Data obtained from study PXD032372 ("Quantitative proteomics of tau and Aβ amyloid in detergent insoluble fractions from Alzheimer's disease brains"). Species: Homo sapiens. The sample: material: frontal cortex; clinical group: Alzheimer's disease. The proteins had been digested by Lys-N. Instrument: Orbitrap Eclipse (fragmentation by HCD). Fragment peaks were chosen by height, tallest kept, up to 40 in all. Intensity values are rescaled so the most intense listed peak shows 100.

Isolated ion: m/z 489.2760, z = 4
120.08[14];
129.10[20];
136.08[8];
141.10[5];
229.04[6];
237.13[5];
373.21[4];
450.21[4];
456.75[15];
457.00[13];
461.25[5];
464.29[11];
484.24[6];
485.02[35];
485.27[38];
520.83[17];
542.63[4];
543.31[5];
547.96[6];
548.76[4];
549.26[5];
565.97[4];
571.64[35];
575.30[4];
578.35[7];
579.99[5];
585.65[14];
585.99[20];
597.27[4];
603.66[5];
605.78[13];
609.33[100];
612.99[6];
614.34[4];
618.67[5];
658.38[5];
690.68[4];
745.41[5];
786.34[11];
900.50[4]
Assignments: y15+++ at 609.33; parent-NH3++++ M+1 at 485.27; parent-NH3++++ at 485.02; y14+++ M+1 at 585.99; y8++ at 520.83; y14+++ at 585.65; y7++ at 464.29; y9++ at 578.35; y5 at 658.38; y13+++ at 542.63
ID: KAERENADIIREQIRL (very likely, 90%)
Modifications: none
Matched intensity: 51%
Backbone bonds with an ion: 7 of 15
Observed mass: 1953.075 Da
Order not fixed by the main ion series: R4-A7, I10-R11, E12-L16